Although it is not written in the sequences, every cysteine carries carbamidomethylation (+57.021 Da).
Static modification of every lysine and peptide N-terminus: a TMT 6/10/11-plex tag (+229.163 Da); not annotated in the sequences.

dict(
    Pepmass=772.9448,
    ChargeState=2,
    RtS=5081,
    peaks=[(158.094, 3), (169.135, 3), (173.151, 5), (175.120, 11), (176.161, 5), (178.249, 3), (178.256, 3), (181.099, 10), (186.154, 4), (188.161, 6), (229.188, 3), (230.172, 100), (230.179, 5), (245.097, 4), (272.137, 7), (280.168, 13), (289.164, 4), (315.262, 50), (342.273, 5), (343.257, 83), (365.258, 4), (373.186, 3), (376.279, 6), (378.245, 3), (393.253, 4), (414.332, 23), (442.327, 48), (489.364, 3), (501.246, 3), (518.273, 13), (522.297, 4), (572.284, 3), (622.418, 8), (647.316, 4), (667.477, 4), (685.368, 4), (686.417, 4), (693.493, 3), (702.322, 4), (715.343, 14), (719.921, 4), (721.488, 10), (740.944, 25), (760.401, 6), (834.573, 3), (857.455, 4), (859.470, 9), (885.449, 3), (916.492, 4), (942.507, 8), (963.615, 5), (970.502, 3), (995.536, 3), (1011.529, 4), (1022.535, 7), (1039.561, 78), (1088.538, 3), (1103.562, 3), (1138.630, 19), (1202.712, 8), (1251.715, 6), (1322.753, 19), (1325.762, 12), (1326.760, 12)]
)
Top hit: LVPM[Oxidation]VIEQTNR [very likely, 95%]
PTMs: oxidation on M4
Molecular formula: C64[13C]4H118N17[15N]O20S
Calculated monoisotopic mass: 1543.8595 Da
Precursor error: +10.1 ppm
Intensity explained: 71%
Cleavages seen: 8 of 10
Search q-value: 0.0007
Protein's organism: Desulfitobacterium hafniense
Neutral mass: 1543.875 Da
Cleavage: one end was not made by the enzyme
Assigned peaks: 158.094 -> y1-NH3; 175.120 -> y1; 230.172 -> intact tag; 272.137 -> y2-NH3; 289.164 -> y2; 315.262 -> a1; 343.257 -> b1; 373.186 -> y3-NH3; 414.332 -> a2; 442.327 -> b2; 501.246 -> y4-NH3; 518.273 -> y4; 622.418 -> b4-CH4SO; 647.316 -> y5; 686.417 -> b4; 721.488 -> b5-CH4SO; 740.944 -> parent-CH4SO^2; 760.401 -> y6; 834.573 -> b6-CH4SO; 859.470 -> y7; 942.507 -> y8-CH4SO; 963.615 -> b7-CH4SO; 1039.561 -> y9-CH4SO; 1103.562 -> y9; 1138.630 -> y10-CH4SO

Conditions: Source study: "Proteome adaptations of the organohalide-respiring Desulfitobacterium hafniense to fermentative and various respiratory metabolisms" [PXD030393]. Derived from Desulfitobacterium hafniense DCB-2. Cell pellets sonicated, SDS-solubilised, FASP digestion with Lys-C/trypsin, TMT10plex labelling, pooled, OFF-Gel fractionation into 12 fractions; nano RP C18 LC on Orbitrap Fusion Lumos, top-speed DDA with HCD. Sample details: strain: DCB-2; material: cells; extract: OFF-Gel peptide fraction; fraction: 07. Enzyme: trypsin. Which instrument and fragmentation? Orbitrap Fusion Lumos and HCD.